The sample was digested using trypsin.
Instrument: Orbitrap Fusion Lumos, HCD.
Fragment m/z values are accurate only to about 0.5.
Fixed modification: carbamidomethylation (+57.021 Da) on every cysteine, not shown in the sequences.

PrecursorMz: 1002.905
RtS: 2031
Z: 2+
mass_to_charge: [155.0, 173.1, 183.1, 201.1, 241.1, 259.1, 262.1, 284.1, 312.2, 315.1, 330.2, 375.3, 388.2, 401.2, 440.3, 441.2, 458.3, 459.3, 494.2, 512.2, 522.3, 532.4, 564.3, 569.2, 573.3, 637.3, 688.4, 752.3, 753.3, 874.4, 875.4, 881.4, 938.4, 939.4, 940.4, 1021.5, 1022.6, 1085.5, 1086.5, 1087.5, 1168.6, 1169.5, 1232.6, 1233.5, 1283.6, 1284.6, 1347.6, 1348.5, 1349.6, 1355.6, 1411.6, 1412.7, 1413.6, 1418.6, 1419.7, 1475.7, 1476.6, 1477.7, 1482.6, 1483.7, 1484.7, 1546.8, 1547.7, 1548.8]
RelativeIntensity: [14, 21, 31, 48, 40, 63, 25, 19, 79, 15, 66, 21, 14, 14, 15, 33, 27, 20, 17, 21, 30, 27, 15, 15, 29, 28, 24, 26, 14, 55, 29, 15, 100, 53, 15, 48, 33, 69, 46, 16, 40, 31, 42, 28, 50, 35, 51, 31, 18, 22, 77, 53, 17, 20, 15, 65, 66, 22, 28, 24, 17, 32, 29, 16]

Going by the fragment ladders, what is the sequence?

The precursor's neutral mass is 2003.795 Da, given m/z 1002.905 and charge 2+.

Series: y; read from: C-terminus; start: water plus a proton (19.018):
y2 262.1: +243.1 = tentatively D + K/Q, or E + N, or G + W, or R + S, order unknown
y3 375.3: +113.2 = L/I
y4 522.3: +147.0 = possibly F, or M(+15.99)
y5 637.3: +115.0 = D
y6 752.3: +115.0 = D
y7 881.4: +129.1 = E
y8 938.4: +57.0 = G
y9 1085.5: +147.1 = F
y10 1232.6: +147.1 = F
y11 1347.6: +115.0 = D
y12 1418.6: +71.0 = A
y13 1475.7: +57.1 = G
y14 1546.8: +71.1 = A
The whole peptide (MH+) lies 458.0 above the last y ion, matching a gap, not read here

b ladder, read from the N-terminal end, beginning with a proton (1.007):
b2 201.1: +200.1 = tentatively A + E, or L/I + S, or T + V, order unknown
b3 330.2: +129.1 = E
b4 459.3: +129.1 = E

Together the steps give <200.1>EEAGADFFGEDD<147.0>L<243.1>, with each open stretch written as its mass. L stands for leucine or isoleucine, which have the same mass.

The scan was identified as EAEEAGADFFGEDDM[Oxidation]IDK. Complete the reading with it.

200.1: EA, 200.080 by calculation
147.0: M[Oxidation], 147.035 by calculation
243.1: DK, 243.122 by calculation
Total: 2003.794 Da calculated, 2003.795 Da from the precursor.

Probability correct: 99%
Assigned peaks:
* 938.4 = y8
* 312.2 = b3-H2O
* 1085.5 = y9
* 330.2 = b3
* 1476.6 = y13 iso1
* 1475.7 = y13
* 939.4 = y8 iso1
* 1347.6 = y11
* 201.1 = b2
* 1086.5 = y9 iso1
* 1232.6 = y10
* 441.2 = b4-H2O
* 1546.8 = y14
* 1348.5 = y11 iso1
* 183.1 = b2-H2O
* 522.3 = y4
* 1547.7 = y14 iso1
* 1233.5 = y10 iso1
* 637.3 = y5
* 752.3 = y6
* 262.1 = y2
* 512.2 = b5-H2O
* 375.3 = y3
* 173.1 = a2
* 459.3 = b4
* 1418.6 = y12
* 1419.7 = y12 iso1
* 881.4 = y7
* 569.2 = b6-H2O
* 753.3 = y6 iso1